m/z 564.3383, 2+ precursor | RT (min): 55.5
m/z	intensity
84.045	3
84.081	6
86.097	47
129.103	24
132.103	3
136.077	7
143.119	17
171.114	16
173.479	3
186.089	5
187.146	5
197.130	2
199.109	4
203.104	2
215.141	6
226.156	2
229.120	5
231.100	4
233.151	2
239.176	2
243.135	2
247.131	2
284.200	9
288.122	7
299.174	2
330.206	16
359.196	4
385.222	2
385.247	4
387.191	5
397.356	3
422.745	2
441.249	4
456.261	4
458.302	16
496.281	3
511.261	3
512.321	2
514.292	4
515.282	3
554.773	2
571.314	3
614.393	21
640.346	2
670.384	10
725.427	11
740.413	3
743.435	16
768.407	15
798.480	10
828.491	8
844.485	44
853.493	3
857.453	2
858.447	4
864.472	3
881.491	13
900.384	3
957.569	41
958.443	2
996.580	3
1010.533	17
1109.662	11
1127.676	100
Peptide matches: {"AVITEGVKPTL": "99%"}
Mods: none; Molecular formula: C51H90N12O16; Monoisotopic mass: 1126.6598 Da; Intensity explained: 72%; Bonds covered: 9 of 10; From protein: Transcription elongation factor SPT5 (SUPT5H, O00267); Position in protein: 380-390; Residues whose order the peaks leave open: A1-V2
Annotated peaks:
84.045	3	imm E-18
84.081	6	imm K-17
86.097	47	imm L/I
129.103	24	?
132.103	3	y1
136.077	7	?
143.119	17	a2
171.114	16	b2
173.479	3	?
186.089	5	?
187.146	5	?
197.130	2	?
199.109	4	PT internal
203.104	2	TE-28 internal
215.141	6	y2-18
226.156	2	KP internal
229.120	5	?
231.100	4	TE internal
233.151	2	y2
239.176	2	?
243.135	2	?
247.131	2	?
284.200	9	b3
288.122	7	TEG internal
299.174	2	?
330.206	16	y3
359.196	4	?
385.222	2	?
385.247	4	b4
387.191	5	TEGV internal
397.356	3	?
422.745	2	y8^2
441.249	4	?
456.261	4	?
458.302	16	y4
496.281	3	b5-18
511.261	3	?
512.321	2	?
514.292	4	b5
515.282	3	?
554.773	2	?
571.314	3	b6
614.393	21	y6
640.346	2	?
670.384	10	b7
725.427	11	y7-18
740.413	3	?
743.435	16	y7
768.407	15	?
798.480	10	b8
828.491	8	?
844.485	44	y8
853.493	3	?
857.453	2	?
858.447	4	?
864.472	3	?
881.491	13	?
900.384	3	?
957.569	41	y9
958.443	2	?
996.580	3	b10
1010.533	17	?
1109.662	11	?
1127.676	100	precursor

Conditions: The sample is from Homo sapiens. Take into account that no protease digestion was applied to these peptides. Spectra were acquired on Orbitrap Fusion.